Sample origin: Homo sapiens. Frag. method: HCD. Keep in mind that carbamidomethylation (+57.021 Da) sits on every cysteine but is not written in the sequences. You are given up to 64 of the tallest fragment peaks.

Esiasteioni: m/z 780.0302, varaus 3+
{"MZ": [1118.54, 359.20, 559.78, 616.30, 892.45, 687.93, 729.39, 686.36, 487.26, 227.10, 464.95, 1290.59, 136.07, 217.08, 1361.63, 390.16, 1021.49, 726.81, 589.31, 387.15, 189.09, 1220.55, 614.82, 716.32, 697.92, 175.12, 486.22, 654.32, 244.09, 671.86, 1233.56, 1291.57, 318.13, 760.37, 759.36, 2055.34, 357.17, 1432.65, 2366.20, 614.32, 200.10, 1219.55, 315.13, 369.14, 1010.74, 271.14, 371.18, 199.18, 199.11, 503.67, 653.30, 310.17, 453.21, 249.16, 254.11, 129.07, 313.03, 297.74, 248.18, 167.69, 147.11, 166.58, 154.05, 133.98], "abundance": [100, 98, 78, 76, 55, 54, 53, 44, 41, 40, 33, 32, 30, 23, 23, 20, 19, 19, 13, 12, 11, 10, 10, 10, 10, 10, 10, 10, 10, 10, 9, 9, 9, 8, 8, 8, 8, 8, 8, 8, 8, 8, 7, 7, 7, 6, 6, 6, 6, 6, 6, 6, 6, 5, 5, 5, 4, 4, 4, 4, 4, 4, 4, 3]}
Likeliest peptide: SETSVTTAQAAGDPEYLEQPSR isolated at M+1
Reliability: 0.90
Explained intensity: 70%
Backbone bonds with an ion: 14 of 21
Protein: Ubiquitin carboxyl-terminal hydrolase 25 (USP25, Q9UHP3)
Protein positions: 725-746
Observed mass: 2337.069 Da (M+1 peak)
What each peak is: 129.07 AG internal | 136.07 Y immonium | 175.12 y(1) | 189.09 a(2) | 199.11 PE-CO internal | 200.10 AQ internal | 217.08 b(2) | 227.10 PE internal | 244.09 AGD internal | 271.14 AQA internal | 315.13 AAGD internal | 318.13 b(3) | 359.20 y(3) | 387.15 b(4)-H2O | 390.16 PEY internal | 486.22 b(5)-H2O | 487.26 y(4) | 559.78 y(9)++ | 616.30 y(5) | 729.39 y(6) | 759.36 b(8)-H2O | 892.45 y(7) | 1021.49 y(8) | 1118.54 y(9) | 1219.55 b(13) | 1220.55 b(13) isotope | 1233.56 y(10) | 1290.59 y(11) | 1361.63 y(12) | 1432.65 y(13)